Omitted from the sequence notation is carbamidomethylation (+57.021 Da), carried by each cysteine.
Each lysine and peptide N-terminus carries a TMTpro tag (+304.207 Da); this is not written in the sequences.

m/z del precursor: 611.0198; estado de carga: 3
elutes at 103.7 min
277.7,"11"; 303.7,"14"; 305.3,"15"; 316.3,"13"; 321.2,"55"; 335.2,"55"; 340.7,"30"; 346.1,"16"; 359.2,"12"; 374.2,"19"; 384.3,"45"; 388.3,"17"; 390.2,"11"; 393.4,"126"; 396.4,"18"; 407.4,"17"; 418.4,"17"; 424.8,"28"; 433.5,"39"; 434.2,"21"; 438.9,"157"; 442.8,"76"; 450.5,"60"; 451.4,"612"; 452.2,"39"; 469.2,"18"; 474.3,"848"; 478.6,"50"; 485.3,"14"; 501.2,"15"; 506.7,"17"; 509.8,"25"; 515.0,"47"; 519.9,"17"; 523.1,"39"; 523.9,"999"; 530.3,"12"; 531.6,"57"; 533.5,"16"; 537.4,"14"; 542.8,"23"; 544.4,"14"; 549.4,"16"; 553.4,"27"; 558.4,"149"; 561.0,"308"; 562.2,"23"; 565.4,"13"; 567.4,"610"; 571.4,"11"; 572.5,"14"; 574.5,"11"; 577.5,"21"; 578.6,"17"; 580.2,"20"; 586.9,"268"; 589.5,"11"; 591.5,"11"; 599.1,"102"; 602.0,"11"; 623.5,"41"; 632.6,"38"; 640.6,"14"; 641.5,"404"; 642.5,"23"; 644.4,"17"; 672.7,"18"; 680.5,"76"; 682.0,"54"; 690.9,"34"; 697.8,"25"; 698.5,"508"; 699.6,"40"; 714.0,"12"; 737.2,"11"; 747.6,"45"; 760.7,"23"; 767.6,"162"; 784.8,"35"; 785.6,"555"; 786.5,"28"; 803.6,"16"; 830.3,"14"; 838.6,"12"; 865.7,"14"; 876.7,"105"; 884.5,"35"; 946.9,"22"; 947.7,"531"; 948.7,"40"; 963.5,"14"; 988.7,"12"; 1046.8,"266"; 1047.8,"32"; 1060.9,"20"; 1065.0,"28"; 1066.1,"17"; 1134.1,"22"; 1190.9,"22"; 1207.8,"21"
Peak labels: 393.4 y4^2+ | 433.5 y1-H2O | 438.9 b5^2+ | 442.8 y5^2+ | 451.4 y1 | 474.3 b6^2+ | 478.6 y6^2+ | 515.0 b7-H2O^2+ | 523.9 b7^2+ | 531.6 b2 | 558.4 b8-H2O^2+ | 567.4 b8^2+ | 586.9 b9-H2O^2+ | 623.5 y2-H2O | 632.6 b3 | 641.5 y2 | 642.5 y2 iso1 | 682.0 b10-H2O^2+ | 698.5 y3 | 699.6 y3 iso1 | 747.6 b4 | 767.6 y4-H2O | 785.6 y4 | 786.5 y4 iso1 | 876.7 b5 | 947.7 b6 | 948.7 b6 iso1 | 1046.8 b7 | 1047.8 b7 iso1 | 1190.9 b9
Best match: ILTDEAVSGW[Trp->Kynurenin]K, 90%
Modifications: oxidation to kynurenine on W10
Molecular formula: C70[13C]14H137N15[15N]4O25
Mass error: -0.5 ppm
Intensity explained: 79%
Bonds covered: 9 of 10
From protein: Ubiquitin carboxyl-terminal hydrolase 9X (USP9X, Q93008)
Residues: 131-141
Organism: Homo sapiens
Neutral mass: 1830.038 Da
Stretches of unproven order: I1-L2

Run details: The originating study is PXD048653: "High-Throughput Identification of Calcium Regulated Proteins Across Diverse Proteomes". Organism(s): Homo sapiens. Sample details: strain: HEK293T; material: cell lysate, soluble fraction after heating; treatment: thermal gradient 42-62 °C (PISA). The enzyme used for digestion was trypsin. Acquisition: CID on Orbitrap Eclipse. Fragment m/z values are accurate only to about 0.5.